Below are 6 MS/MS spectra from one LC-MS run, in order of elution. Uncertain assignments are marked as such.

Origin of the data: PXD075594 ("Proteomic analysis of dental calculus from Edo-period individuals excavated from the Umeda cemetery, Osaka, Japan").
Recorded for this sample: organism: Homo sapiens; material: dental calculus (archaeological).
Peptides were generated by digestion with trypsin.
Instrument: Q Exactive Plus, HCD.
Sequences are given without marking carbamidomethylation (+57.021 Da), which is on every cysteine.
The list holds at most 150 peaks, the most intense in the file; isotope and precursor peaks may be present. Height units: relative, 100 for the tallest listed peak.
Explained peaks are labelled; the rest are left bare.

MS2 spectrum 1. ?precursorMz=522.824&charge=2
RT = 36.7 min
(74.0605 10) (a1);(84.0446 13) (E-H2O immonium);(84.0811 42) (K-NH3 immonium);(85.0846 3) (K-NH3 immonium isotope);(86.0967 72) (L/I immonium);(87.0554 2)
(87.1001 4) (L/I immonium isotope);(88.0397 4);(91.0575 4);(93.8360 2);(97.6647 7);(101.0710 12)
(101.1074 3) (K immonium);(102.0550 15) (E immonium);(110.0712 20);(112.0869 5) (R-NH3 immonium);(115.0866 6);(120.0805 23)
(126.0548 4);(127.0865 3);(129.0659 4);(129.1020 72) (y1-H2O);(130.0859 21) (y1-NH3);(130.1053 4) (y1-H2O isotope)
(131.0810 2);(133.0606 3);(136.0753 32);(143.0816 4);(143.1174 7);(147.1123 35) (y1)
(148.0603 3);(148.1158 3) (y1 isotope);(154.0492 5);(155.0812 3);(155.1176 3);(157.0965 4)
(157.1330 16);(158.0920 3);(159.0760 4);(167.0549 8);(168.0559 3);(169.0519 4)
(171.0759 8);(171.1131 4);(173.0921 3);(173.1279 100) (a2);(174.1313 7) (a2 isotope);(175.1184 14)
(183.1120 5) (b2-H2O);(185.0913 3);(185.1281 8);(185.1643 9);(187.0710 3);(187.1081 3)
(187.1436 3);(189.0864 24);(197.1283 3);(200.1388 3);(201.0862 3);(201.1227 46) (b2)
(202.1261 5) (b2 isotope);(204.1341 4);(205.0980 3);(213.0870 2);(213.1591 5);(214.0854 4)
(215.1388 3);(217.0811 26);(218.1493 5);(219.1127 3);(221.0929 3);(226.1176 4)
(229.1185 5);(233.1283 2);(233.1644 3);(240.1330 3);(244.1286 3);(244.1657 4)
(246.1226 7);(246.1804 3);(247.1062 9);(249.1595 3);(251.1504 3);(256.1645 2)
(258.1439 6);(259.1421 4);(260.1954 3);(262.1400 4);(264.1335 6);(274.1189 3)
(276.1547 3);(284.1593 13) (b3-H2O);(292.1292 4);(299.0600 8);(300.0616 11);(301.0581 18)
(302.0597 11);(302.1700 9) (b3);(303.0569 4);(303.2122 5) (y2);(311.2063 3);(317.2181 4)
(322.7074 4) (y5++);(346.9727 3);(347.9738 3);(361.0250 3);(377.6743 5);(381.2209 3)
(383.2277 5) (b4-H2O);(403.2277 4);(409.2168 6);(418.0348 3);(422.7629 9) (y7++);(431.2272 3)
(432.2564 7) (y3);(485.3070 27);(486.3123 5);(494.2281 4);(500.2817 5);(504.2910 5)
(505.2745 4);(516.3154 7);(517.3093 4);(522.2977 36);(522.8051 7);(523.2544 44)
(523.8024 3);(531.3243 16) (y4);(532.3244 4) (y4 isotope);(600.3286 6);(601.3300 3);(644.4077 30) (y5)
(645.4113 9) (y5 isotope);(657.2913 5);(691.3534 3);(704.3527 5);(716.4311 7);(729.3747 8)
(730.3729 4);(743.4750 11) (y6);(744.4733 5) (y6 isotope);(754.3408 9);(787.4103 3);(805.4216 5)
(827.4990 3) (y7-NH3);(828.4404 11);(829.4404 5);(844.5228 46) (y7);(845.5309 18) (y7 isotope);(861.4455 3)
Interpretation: TVTVLVERK 98%
Modified residues: none; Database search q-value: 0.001

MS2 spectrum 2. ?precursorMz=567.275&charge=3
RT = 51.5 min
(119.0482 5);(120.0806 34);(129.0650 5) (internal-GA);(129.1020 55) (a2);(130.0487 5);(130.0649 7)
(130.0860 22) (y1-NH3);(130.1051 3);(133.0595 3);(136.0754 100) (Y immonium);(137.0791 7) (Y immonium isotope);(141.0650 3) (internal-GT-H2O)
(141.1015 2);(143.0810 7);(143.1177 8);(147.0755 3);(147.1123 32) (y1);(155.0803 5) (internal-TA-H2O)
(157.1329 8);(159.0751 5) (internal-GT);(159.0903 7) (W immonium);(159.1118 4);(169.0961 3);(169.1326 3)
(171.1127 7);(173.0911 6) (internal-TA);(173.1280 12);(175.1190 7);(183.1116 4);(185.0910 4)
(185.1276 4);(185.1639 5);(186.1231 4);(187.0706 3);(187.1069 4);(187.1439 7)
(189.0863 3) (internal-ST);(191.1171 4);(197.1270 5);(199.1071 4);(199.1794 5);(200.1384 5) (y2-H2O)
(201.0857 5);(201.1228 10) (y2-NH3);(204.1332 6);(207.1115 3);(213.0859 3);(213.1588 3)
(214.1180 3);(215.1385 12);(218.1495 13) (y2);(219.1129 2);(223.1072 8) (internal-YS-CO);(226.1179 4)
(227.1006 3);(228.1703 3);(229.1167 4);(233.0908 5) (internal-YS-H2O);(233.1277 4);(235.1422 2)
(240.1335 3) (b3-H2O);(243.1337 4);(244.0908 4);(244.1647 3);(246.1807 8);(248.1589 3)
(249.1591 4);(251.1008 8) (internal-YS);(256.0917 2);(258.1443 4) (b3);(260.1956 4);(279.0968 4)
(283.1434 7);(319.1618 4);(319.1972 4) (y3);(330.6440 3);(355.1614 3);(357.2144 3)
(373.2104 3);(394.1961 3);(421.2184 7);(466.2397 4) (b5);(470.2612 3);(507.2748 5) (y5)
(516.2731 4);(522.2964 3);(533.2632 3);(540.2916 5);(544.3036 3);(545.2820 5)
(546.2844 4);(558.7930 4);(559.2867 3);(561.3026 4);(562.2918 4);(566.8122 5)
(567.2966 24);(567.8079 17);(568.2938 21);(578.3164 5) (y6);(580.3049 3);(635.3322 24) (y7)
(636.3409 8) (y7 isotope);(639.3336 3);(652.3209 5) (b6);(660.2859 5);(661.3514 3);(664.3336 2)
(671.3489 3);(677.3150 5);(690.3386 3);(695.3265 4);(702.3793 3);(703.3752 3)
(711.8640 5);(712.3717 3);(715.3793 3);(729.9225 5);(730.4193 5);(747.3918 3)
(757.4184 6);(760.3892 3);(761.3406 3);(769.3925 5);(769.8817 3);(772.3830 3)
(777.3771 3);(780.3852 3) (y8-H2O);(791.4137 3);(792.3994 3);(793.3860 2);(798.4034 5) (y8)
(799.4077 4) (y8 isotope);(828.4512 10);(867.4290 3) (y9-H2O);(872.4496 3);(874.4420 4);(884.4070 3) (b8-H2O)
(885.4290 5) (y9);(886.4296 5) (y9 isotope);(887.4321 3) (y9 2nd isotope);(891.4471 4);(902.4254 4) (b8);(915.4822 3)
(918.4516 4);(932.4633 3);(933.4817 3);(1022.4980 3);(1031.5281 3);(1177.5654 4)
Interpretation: VGTHAWYSYGASTTAK 99%
Modified residues: none; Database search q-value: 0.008

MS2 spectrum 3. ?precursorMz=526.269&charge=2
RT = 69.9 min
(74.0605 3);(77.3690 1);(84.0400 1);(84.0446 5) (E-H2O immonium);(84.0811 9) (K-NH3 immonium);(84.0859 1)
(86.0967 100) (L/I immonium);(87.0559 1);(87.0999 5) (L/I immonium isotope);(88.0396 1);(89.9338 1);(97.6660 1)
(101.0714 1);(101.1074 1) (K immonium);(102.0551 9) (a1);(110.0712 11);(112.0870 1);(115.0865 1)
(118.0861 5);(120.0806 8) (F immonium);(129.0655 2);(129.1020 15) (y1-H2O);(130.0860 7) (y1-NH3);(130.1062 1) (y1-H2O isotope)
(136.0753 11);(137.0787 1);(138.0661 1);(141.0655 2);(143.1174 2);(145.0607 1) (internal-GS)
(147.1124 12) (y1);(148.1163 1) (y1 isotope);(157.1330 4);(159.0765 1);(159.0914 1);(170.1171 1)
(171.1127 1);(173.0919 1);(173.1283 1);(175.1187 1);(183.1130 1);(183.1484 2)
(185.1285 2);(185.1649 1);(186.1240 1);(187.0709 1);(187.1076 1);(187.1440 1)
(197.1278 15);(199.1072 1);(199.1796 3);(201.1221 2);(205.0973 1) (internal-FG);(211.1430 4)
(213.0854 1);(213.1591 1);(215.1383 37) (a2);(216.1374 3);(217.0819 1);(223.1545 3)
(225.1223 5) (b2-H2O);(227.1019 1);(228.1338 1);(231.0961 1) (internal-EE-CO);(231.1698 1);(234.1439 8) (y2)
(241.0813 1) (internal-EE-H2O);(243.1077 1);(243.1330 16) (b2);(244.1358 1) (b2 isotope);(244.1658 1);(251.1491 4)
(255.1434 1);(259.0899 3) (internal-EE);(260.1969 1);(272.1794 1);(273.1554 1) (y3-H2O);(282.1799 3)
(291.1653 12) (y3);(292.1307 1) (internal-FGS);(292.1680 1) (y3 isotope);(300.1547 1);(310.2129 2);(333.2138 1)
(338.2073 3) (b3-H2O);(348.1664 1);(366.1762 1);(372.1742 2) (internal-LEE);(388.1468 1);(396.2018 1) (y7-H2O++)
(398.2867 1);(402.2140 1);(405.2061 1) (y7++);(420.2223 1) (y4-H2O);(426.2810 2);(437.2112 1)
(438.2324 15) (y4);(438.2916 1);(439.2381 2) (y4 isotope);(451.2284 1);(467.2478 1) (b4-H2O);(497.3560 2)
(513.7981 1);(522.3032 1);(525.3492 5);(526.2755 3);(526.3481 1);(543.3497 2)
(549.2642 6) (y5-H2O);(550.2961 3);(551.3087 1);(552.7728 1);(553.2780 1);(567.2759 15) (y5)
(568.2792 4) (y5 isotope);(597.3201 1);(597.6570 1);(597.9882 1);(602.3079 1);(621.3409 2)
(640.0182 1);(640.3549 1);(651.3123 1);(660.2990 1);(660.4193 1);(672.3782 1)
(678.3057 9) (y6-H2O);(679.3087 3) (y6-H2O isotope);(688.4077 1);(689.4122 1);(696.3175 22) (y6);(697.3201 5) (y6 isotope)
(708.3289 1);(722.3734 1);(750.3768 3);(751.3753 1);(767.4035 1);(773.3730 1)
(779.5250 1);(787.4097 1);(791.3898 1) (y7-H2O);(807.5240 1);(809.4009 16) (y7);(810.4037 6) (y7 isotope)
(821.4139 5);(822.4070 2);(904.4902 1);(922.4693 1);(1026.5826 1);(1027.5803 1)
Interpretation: ELLEEFGSK 99%
Modified residues: none; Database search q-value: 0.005

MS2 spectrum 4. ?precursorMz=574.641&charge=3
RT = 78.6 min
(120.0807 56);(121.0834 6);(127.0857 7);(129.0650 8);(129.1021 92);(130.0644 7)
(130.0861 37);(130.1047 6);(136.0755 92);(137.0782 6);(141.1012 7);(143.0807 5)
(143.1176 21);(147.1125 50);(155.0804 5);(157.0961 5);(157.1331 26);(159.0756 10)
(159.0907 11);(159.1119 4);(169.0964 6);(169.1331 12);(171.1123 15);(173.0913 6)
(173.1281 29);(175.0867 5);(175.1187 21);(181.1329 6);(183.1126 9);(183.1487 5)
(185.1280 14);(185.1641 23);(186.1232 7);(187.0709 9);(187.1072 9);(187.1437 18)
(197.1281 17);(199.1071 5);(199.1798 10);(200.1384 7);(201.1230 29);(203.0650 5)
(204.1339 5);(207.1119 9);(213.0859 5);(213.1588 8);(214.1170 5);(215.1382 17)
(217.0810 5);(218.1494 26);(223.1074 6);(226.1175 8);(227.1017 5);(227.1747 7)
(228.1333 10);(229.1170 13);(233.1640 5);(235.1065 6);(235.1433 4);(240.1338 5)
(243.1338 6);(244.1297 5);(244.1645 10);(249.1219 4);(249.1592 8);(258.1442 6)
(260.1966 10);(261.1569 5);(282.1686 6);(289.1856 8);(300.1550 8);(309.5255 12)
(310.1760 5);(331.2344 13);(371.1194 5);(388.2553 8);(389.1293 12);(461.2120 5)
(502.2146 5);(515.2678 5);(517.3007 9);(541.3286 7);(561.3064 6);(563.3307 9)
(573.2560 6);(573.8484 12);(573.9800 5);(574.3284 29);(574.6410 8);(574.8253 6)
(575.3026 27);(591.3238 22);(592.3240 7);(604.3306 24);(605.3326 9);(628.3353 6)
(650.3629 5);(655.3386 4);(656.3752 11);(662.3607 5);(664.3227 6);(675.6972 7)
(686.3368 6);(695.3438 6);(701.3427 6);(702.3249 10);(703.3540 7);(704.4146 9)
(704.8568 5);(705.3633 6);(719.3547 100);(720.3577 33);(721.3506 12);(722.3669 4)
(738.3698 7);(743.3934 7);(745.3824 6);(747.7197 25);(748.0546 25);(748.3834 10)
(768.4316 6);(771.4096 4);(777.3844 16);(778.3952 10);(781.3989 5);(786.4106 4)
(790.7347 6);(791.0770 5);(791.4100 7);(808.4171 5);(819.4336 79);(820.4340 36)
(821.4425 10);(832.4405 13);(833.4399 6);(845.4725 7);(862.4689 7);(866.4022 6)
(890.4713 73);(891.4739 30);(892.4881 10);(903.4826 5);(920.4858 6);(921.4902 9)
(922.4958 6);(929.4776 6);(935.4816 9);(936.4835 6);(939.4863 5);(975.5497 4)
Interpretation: not identified

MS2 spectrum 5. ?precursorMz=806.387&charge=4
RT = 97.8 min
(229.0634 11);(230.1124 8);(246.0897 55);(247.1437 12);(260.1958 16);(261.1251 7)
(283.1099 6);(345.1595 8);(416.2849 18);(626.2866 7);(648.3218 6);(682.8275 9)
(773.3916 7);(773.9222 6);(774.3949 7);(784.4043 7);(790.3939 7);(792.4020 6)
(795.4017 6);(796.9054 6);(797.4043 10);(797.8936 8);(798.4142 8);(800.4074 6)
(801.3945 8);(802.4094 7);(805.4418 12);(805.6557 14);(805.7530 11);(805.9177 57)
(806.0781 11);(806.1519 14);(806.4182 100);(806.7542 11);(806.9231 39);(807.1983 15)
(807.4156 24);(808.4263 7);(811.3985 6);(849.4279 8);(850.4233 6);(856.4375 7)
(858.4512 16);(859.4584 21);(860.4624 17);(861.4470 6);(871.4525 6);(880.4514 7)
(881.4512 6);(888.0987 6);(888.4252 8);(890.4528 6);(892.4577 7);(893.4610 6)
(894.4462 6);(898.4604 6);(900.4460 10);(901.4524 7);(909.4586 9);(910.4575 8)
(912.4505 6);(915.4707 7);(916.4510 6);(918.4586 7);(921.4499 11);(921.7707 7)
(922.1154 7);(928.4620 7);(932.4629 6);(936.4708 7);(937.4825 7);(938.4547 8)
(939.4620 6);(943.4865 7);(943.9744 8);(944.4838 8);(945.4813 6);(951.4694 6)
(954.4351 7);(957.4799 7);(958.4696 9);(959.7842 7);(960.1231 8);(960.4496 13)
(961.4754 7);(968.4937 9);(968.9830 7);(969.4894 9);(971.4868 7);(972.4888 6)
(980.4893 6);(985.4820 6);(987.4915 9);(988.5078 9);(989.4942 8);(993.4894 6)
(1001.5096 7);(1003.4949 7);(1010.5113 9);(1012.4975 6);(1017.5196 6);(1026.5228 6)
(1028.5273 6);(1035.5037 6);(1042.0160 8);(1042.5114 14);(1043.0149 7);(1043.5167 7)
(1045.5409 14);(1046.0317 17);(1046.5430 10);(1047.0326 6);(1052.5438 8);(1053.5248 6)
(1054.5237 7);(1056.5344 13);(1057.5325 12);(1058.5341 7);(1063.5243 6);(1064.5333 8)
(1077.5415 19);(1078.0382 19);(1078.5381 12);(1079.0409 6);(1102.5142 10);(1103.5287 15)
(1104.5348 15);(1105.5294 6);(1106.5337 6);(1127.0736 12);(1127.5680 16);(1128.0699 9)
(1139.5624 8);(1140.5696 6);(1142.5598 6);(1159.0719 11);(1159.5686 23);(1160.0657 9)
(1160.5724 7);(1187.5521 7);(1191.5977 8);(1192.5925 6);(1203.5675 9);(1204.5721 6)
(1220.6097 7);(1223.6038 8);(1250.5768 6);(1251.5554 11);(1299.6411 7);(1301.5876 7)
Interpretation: no confident match

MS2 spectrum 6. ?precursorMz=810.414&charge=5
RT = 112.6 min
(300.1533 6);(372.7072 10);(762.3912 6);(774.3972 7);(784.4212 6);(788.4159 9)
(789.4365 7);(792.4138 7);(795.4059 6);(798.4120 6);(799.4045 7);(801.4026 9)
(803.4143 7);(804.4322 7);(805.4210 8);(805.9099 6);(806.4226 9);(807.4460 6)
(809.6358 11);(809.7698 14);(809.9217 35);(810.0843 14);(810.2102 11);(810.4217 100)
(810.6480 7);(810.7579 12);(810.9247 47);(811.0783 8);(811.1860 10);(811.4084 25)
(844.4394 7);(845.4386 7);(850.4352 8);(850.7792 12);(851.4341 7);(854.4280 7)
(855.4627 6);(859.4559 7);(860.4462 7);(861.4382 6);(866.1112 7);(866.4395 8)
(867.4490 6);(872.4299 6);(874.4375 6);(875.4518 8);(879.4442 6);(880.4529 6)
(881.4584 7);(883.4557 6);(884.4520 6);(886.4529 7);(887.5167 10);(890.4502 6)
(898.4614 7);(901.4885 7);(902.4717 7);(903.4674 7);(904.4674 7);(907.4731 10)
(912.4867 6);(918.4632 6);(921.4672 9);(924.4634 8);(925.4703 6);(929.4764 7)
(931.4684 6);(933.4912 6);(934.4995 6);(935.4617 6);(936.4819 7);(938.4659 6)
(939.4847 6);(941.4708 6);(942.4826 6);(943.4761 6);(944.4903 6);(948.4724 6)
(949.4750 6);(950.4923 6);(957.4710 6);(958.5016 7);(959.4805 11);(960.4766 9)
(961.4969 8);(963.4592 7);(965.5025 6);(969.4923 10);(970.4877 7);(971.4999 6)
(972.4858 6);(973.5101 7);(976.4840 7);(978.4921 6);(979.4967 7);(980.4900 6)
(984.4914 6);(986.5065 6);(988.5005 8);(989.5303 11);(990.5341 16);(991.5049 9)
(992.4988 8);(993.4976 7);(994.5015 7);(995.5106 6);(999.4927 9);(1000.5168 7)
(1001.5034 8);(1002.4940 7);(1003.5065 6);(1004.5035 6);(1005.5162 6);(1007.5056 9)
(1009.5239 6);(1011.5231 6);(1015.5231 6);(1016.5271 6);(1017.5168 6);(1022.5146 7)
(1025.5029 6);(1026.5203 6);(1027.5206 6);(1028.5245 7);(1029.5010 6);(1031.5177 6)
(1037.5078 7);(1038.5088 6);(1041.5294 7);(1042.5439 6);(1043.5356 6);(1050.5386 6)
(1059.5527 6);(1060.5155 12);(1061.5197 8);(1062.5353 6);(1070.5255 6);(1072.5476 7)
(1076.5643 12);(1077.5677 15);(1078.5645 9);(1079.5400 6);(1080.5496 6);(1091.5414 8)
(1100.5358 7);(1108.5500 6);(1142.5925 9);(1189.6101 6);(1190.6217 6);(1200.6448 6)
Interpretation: no confident match